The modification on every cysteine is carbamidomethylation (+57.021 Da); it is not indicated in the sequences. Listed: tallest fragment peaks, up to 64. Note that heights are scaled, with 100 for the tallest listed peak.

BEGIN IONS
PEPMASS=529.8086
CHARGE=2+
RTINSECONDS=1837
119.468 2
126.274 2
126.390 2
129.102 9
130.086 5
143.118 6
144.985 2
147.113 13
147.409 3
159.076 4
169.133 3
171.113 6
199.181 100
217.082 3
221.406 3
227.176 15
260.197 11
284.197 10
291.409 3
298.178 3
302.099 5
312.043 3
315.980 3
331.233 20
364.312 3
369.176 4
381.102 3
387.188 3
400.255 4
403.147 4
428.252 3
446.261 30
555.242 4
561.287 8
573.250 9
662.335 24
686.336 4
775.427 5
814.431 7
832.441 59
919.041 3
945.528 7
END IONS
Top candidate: LIGLTDN[Deamidated]ALK (prob. 99%)
Modified residues: deamidation on N7
Calculated mass: 1057.6019 Da
Precursor mass error: +0.7 ppm
Matched intensity: 84%
Bonds covered: 9 of 9
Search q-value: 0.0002
Observed mass: 1057.603 Da
Residues whose order the peaks leave open: none
Marked peaks: 199.181 -> a2, 832.441 -> y8, 446.261 -> y4, 662.335 -> y6, 331.233 -> y3, 227.176 -> b2, 147.113 -> y1, 260.197 -> y2, 284.197 -> b3, 129.102 -> y1-H2O, 561.287 -> y5, 814.431 -> y8-H2O, 945.528 -> y9, 143.118 -> internal IG-CO, 171.113 -> internal IG, 775.427 -> y7, 130.086 -> y1-NH3, 302.099 -> internal DN[Deamidated]A, 403.147 -> internal TDN[Deamidated]A, 387.188 -> internal GLTD, 428.252 -> y4-H2O, 217.082 -> internal TD

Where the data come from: The digestion used trypsin. Analysis was carried out on Q Exactive.